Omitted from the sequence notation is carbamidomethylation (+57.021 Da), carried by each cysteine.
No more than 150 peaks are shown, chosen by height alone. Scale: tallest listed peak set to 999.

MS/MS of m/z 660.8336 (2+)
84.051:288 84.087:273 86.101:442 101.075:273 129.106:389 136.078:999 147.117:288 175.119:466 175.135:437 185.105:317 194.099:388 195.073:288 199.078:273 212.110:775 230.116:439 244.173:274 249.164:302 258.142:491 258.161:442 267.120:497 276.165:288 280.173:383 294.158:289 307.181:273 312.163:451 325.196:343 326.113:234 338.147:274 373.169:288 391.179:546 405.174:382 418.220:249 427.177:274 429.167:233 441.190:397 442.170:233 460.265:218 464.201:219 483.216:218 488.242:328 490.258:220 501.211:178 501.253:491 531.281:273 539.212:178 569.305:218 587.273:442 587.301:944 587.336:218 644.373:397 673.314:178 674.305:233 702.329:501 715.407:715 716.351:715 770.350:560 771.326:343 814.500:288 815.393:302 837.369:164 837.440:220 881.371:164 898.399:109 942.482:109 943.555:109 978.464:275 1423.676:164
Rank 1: QTLYIDPVDEK (99%)
Elemental formula: C59H93N13O21; Calculated monoisotopic mass: 1319.6609 Da; Precursor error: -6.2 ppm; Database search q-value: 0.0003; Taxon: Helicobacter pylori; Order not shown by the fragments: Q1-T2
What each peak is: 147.12 -> y1 | 276.17 -> y2 | 391.18 -> y3 | 490.26 -> y4 | 587.30 -> y5 | 294.16 -> y5^2 | 702.33 -> y6 | 815.39 -> y7 | 978.46 -> y8 | 230.12 -> b2 | 258.14 -> y2-18 | 373.17 -> y3-18 | 569.31 -> y5-18 | 212.11 -> b2-18 | 325.20 -> b3-18 | 488.24 -> b4-18 | 716.35 -> b6-18 | 101.08 -> a1 | 136.08 -> imm. Y

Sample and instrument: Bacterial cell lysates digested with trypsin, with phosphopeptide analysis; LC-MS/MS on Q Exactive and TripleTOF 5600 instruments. Sample conditions: organism: Helicobacter pylori. The proteins underwent trypsin digestion.